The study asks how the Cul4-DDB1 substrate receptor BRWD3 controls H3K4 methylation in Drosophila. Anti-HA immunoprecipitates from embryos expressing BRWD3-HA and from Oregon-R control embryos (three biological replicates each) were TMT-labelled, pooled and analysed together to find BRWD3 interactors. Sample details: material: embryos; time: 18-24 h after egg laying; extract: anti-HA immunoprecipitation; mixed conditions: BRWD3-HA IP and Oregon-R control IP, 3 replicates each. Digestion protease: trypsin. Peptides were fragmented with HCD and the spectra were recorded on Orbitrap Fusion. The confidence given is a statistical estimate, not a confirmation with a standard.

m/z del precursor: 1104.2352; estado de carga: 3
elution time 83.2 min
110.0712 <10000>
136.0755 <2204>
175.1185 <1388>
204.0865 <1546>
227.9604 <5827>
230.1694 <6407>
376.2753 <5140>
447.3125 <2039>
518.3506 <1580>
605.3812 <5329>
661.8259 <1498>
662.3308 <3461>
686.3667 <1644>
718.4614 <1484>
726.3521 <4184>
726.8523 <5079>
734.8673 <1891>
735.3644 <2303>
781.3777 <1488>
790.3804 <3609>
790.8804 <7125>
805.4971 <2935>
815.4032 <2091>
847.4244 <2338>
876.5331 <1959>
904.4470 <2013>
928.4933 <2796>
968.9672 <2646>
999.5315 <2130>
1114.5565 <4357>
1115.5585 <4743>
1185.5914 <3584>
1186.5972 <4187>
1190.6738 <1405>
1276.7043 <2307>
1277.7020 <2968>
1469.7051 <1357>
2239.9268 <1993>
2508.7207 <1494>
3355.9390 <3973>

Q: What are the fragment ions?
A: 110.07 [immonium H]; 230.17 [cleaved tag]; 376.28 [y1]; 447.31 [y2]; 518.35 [y3]; 605.38 [y4]; 661.83 [b10++]; 686.37 [b4]; 718.46 [y5]; 726.35 [b11++]; 726.85 [b11++ 13C]; 781.38 [b12-H2O++]; 790.38 [b12++]; 805.50 [y6]; 815.40 [b5]; 876.53 [y7]; 928.49 [b6]; 999.53 [b7]; 1114.56 [b8]; 1115.56 [b8 13C]; 1185.59 [b9]; 1186.60 [b9 13C]; 1276.70 [y11]; 1277.70 [y11 13C]

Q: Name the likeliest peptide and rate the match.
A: [+229.1629]-QAEQELADAHEQLNEVSAQNASISAAK[+229.1629]
Est. probability: 99%

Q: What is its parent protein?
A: Myosin heavy chain, muscle (Mhc, P05661), residues 1700 to 1726 (other genes whose proteins hold it: 1).